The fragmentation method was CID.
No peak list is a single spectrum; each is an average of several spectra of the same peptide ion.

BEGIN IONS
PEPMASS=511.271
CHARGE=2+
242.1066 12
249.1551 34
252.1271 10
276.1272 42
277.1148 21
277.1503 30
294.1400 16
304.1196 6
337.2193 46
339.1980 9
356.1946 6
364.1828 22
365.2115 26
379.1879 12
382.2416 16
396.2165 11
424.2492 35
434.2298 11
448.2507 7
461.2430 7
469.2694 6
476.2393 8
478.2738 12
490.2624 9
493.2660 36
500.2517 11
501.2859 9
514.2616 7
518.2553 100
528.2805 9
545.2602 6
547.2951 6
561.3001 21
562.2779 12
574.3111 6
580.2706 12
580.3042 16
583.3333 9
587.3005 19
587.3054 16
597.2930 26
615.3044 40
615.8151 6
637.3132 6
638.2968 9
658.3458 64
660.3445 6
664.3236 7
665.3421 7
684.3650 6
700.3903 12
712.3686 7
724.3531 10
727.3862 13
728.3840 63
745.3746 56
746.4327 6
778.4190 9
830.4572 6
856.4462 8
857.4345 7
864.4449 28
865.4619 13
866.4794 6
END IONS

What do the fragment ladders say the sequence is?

Precursor: m/z 511.271; charge: 2+; neutral mass: 1020.527 Da.

y ions in order from the C-terminus, measured from water plus a proton (19.018):
y2 294.1400: +275.1222 = a gap consistent with F + Q, or K + M(+15.99)
y? 561.3001: +267.1601 = a stretch of undetermined residues
y? 658.3458: +97.0457 = P
y? 745.3746: +87.0288 = S
MH+ - last y ion: 276.16 = a gap consistent with L/I + Y

b ions in order from the N-terminus, measured from a proton (1.007):
b2 277.1503: +276.1430 = a gap consistent with L/I + Y
b3 364.1828: +87.0325 = S
b4 461.2430: +97.0602 = P
b5 518.2553: +57.0123 = G
b6 615.3044: +97.0491 = P
b7 728.3840: +113.0796 = L/I
b8 856.4462: +128.0622 = Q
MH+ - H2O - last b ion: 147.08 = F

That gives (276.1430 Da)SPGPLQF; these steps do not settle the rest. I and L are not distinguished.

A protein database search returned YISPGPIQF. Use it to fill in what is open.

Gap 276.1430 -> YI (276.147)
Its calculated mass is 1020.528 Da, and the precursor gives 1020.527.

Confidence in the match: 0.99
Fragment annotation:
294.1400: y2
561.3001: y5
658.3458: y6
745.3746: y7
277.1503: b2
364.1828: b3
461.2430: b4
518.2553: b5
615.3044: b6
728.3840: b7
856.4462: b8
276.1272: y2-H2O
277.1148: y2-NH3
500.2517: b5-H2O
597.2930: b6-H2O
249.1551: a2
490.2624: a5
587.3054: a6
700.3903: a7
242.1066: int. SPG
252.1271: int. PGP
339.1980: int. PIQ
365.2115: int. PGPI
396.2165: int. GPIQ
493.2660: int. PGPIQ